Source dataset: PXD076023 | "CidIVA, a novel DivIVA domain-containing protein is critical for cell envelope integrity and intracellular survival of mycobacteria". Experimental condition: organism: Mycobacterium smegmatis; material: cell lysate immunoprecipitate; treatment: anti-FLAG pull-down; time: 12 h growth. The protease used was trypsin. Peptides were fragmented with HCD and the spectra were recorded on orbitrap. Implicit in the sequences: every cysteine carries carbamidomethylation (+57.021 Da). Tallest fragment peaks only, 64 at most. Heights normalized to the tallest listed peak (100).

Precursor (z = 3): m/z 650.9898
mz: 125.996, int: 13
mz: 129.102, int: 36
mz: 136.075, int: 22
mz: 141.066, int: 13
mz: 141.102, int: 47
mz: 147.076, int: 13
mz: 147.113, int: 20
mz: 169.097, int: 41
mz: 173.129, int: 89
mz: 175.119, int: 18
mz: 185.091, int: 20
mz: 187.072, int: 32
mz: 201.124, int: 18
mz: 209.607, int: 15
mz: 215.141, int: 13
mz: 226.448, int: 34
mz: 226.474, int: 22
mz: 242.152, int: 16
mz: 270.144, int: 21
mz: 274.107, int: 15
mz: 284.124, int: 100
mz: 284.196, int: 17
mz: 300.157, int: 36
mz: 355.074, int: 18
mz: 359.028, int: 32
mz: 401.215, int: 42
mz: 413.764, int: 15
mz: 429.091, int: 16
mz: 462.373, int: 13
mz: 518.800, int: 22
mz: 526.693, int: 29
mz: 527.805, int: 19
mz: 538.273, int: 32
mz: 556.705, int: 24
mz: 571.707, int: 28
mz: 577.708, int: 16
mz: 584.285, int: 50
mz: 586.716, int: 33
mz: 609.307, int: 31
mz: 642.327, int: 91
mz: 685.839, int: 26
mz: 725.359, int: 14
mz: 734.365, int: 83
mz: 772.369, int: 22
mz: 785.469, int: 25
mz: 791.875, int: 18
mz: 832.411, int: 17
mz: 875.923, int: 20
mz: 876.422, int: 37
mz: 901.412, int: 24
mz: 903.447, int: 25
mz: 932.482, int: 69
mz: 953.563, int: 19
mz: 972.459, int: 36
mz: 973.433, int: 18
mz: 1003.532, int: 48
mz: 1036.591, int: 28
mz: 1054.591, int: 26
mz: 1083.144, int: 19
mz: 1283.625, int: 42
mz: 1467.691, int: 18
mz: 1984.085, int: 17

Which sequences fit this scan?
SLPADPSPTLAEYAHPER, high

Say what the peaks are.
- 175.119: y1 +R
- 401.215: y3 +PE
- 538.273: y4 +H
- 609.307: y5 +A
- 772.369: y6 +Y
- 901.412: y7 +E
- 972.459: y8 +A
- 1283.625: y11 +PTL
- 642.327: y11(2+)
- 685.839: y12(2+) +S
- 734.365: y13(2+) +P
- 791.875: y14(2+) +D
- 875.923: y16(2+) +PA
- 584.285: y16(3+)
- 932.482: y17(2+) +L
- 201.124: b2 +SL
- 725.359: y13-H2O(2+)
- 173.129: a2
- 284.124: int(PAD)
- 136.075: Imm-Y
- 876.422: y16(2+) M+1